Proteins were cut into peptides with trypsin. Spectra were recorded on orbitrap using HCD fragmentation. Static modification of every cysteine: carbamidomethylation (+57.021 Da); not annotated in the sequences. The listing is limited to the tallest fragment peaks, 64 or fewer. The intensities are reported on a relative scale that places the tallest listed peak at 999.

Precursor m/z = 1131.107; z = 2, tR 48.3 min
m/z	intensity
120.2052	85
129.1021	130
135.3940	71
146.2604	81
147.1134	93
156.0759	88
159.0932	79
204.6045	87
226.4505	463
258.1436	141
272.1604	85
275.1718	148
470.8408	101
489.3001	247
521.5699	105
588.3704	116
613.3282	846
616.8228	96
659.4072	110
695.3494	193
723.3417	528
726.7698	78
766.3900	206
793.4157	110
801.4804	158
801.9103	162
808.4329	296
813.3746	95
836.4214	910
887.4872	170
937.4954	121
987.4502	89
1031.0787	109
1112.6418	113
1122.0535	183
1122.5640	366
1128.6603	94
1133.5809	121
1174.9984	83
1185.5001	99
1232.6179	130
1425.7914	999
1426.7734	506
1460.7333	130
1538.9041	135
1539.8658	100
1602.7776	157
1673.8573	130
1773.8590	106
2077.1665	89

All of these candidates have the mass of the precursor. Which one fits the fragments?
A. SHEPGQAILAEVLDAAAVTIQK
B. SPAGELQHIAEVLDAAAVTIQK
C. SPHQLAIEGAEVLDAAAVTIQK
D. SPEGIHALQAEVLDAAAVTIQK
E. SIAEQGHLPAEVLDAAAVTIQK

Answer E: SIAEQGHLPAEVLDAAAVTIQK. The number of matched b and y ions is 15 for A, 16 for B, 16 for C, 16 for D and 18 for E.

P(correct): 0.99
Explained peaks:
* 147.1134 = y1
* 275.1718 = y2
* 489.3001 = y4
* 588.3704 = y5
* 659.4072 = y6
* 801.4804 = y8
* 1128.6603 = y11
* 1425.7914 = y14
* 272.1604 = b3
* 723.3417 = b7
* 836.4214 = b8
* 1232.6179 = b12
* 616.8228 = b12++
* 1460.7333 = b14
* 766.3900 = b15++
* 801.9103 = b16++
* 1673.8573 = b17
* 937.4954 = b19++
* 129.1021 = y1-H2O
* 258.1436 = y2-NH3
* 695.3494 = a7
* 808.4329 = a8